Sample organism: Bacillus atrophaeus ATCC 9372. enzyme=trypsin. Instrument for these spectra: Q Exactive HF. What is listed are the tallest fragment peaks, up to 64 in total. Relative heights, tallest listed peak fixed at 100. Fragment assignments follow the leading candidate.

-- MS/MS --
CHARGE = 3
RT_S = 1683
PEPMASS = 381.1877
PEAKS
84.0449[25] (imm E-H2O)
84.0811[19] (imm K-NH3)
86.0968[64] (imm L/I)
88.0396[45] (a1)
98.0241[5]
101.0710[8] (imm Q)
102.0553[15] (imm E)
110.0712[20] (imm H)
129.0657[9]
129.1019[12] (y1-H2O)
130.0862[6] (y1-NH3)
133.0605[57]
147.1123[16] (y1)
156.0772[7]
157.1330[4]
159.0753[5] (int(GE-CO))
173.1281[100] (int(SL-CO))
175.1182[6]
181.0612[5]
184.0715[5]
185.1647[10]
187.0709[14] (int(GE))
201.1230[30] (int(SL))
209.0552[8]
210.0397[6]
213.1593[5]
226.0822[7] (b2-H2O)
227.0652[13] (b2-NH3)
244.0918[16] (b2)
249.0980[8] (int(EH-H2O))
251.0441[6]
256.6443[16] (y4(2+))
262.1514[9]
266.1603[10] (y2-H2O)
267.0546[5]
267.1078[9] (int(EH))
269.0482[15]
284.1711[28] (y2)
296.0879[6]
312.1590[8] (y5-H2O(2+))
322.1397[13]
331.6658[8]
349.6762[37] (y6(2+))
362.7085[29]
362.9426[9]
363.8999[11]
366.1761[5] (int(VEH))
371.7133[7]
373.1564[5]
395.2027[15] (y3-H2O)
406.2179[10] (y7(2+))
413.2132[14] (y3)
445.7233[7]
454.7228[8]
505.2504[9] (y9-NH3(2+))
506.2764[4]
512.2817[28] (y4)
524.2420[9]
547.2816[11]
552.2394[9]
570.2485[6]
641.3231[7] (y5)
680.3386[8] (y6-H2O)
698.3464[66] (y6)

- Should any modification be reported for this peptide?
  No, none.

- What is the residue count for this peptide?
  Residues: 10.

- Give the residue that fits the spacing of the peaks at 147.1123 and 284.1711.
  Peak-to-peak difference 137.0588; matches histidine (H), residue mass 137.0589.

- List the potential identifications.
  DQSLGEVEHK, probability 0.99

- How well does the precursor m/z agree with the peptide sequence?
  The m/z calculates to 381.1876, so the error is +0.1 ppm.

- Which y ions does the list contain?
  y1, y2, y3, y4, y5, y6 and y7.